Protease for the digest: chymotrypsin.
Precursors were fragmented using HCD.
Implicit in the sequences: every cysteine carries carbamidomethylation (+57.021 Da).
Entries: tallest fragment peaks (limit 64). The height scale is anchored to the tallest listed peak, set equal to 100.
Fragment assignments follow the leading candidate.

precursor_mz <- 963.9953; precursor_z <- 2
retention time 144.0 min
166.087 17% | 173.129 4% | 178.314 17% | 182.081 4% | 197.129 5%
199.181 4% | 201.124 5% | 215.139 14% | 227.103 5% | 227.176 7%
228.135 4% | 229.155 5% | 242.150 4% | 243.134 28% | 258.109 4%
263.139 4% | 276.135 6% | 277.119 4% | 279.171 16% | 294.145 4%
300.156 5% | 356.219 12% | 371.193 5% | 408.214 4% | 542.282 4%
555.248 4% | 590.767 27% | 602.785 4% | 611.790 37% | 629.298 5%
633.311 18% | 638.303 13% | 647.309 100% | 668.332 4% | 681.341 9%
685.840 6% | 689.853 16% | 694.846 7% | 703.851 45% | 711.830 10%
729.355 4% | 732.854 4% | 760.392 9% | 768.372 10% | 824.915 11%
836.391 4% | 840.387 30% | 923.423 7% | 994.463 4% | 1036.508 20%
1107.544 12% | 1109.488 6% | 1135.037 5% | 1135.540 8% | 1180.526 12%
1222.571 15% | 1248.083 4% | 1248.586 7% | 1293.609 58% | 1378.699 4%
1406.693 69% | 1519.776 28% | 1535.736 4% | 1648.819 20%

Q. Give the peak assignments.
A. 647.309 [b13^2]; 1406.693 [b14]; 1293.609 [b13]; 703.851 [b14^2]; 611.790 [b12^2]; 840.387 [b8]; 243.134 [int. IE]; 1519.776 [b15]; 1648.819 [b16]; 1036.508 [b10]; 166.087 [y1]; 279.171 [y2]; 1222.571 [b12]; 215.139 [int. IE-CO]; 638.303 [b13-H2O^2]; 356.219 [int. LIE]; 1107.544 [b11]; 824.915 [b16^2]; 760.392 [b15^2]; 227.176 [int. LI]; 694.846 [b14-H2O^2]; 300.156 [int. DAL]; 197.129 [int. PV]; 371.193 [int. ADAL]; 201.124 [b2]; 258.109 [int. ADA]; 602.785 [b12-H2O^2]; 408.214 [y3]; 1378.699 [a14]; 199.181 [int. LI-CO]; 173.129 [a2]

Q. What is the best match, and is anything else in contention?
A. ISDASTHQPVADALIEIF
Reliability: very high

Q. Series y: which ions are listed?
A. y1, y2 and y3.

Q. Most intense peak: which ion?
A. The ion observed at m/z 647.309 is b13^2. It represents the first 13 residues (ISDASTHQPVADA), charge 2+.

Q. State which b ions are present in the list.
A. b2, b8, b10, b11, b12, b13, b14, b15 and b16.

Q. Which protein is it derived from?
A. Protein FAM171A1 (FAM171A1, Q5VUB5), residues 40 to 57.